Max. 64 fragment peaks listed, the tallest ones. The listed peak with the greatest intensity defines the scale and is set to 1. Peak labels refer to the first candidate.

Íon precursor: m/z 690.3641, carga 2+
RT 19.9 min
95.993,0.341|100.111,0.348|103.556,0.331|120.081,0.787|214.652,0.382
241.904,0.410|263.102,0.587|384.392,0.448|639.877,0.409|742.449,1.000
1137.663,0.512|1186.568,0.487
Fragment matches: 120.081 (F immonium), 263.102 (b2), 742.449 (y7)
Candidate sequences: {"DFDFLPVGKDVK": "50%"}
Neutral mass: 1378.714 Da

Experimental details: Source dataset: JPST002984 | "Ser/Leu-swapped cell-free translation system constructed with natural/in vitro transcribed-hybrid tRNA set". Sample details: organism: none (cell-free translation system, Escherichia coli components); material: cell-free translation products (peptides). Proteins were subjected to digestion with trypsin. Instrument used: Q Exactive. Fragmentation used: HCD.